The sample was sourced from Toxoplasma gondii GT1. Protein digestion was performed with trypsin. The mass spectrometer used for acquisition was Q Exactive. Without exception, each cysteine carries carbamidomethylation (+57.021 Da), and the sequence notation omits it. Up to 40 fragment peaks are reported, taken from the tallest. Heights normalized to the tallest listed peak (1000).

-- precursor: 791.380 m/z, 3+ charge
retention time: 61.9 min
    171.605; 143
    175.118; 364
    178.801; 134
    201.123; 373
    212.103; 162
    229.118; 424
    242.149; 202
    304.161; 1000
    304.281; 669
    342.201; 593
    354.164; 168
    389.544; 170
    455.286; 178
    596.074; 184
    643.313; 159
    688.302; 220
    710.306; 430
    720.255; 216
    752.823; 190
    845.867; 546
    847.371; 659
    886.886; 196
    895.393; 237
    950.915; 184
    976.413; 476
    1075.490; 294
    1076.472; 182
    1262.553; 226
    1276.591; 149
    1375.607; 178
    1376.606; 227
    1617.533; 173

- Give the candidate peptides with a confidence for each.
  - LDILQVWENWVEHGYADER | 99%

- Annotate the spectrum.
  y1 at 175.12; a2 at 201.12; b2 at 229.12; internal-LQ at 242.15; y2 at 304.16; b3 at 342.20; b4 at 455.29; y11++ at 688.30; y6 at 710.31; y12++ at 752.82; y13++ at 845.87; y7 at 847.37; y14-NH3++ at 886.89; y14++ at 895.39; y15-NH3++ at 950.92; y8 at 976.41; y9 at 1075.49; y11 at 1375.61; y11 isotope at 1376.61